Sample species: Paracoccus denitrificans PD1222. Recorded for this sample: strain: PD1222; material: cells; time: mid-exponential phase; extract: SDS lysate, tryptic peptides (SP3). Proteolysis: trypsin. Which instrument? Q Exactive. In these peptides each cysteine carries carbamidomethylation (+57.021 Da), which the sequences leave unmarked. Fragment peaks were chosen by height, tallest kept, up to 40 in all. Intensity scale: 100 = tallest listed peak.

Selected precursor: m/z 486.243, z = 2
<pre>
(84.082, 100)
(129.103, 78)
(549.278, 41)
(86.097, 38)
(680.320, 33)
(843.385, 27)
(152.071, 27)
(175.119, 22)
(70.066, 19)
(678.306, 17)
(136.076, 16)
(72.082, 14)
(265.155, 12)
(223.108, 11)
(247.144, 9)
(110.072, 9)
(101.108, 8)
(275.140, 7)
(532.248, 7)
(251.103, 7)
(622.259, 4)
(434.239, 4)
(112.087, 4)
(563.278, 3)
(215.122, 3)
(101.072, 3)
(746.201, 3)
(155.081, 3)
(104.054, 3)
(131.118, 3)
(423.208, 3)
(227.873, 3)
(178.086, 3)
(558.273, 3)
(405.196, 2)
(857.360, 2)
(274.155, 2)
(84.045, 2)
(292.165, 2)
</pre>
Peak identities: 175.119 -> y1; 549.278 -> y4; 275.140 -> y4++; 680.320 -> y5; 843.385 -> y6; 292.165 -> b2; 423.208 -> b3; 532.248 -> y4-NH3; 274.155 -> b2-H2O; 405.196 -> b3-H2O; 101.108 -> a1; 70.066 -> imm(P); 84.082 -> imm(K-NH3); 104.054 -> imm(M); 112.087 -> imm(R-NH3); 136.076 -> imm(Y)
Interpretation: KYMPYNR [99%]
Modified residues: none; Bonds covered: 4 of 6; Taxon: Paracoccus denitrificans